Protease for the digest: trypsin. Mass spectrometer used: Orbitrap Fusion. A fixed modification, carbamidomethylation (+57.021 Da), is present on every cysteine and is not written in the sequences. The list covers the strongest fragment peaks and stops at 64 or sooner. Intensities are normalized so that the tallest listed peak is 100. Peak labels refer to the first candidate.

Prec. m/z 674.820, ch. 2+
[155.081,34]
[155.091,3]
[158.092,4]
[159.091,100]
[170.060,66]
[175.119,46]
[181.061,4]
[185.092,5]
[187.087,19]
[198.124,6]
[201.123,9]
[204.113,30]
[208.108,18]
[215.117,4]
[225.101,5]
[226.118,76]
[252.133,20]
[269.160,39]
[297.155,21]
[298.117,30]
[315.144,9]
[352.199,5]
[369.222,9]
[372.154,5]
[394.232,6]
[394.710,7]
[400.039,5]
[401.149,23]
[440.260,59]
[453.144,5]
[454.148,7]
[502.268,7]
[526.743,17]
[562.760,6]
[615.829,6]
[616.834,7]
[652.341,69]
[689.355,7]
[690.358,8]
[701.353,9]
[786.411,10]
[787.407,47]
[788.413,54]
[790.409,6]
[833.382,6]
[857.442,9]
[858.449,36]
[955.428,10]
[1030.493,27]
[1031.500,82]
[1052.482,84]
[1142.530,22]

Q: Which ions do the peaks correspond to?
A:
175.119,y1 +R
369.222,y3 +PP
440.260,y4 +A
652.341,y6 +PD
955.428,y9 +GMD
1052.482,y10 +P
526.743,y10++
155.081,b2 +GP
226.118,b3 +A
297.155,b4 +A
158.092,y1-NH3
352.199,y3-NH3
208.108,b3-H2O
198.124,a3
269.160,a4
401.149,int(PGMD)

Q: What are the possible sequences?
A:
1. GPAAPGMDPDAPPR	99%

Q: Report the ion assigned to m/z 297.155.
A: m/z 297.155 is b4: the first 4 residues (GPAA), charge 1+.

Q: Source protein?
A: Uncharacterized protein (SPO0951, Q5LUV1, Ruegeria pomeroyi), residues 247 to 260.